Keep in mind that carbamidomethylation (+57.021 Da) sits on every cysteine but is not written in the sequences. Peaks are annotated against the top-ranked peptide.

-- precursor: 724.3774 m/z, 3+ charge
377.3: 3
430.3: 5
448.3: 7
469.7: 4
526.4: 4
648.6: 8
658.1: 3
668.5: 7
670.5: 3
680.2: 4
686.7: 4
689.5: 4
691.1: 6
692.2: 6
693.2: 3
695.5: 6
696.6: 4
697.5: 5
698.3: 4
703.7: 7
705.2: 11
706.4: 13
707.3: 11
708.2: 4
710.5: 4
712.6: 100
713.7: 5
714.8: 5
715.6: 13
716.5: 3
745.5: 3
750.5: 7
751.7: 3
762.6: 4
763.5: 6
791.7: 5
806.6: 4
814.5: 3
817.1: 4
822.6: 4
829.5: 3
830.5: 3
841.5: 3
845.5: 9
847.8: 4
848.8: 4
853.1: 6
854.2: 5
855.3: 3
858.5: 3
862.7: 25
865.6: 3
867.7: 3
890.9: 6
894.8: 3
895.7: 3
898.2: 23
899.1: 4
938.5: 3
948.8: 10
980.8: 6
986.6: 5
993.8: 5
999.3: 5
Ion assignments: 377.3 [y(3)], 448.3 [y(4)], 648.6 [b(11)++ or y(6)], 705.2 [b(12)++], 862.7 [b(15)++], 898.2 [b(16)++], 938.5 [b(8)], 948.8 [b(17)++]
Sequences that fit: {"HIAPCIVFIDEIDSLATTR": "high, 99%"}
Modifications: only the fixed ones | Explained intensity: 20% | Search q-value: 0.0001 | Residues the ladder does not order: H1-F8, I9-I12, D13-L15, T18-R19

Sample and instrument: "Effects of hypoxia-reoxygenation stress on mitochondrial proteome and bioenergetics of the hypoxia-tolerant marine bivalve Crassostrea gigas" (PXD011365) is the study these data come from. Organism: Magallana gigas. Experimental condition: material: gill mitochondria; extract: phosphoprotein-enriched mitochondrial proteins. The protease here was trypsin. Expect fragment mass errors of up to 0.5 m/z.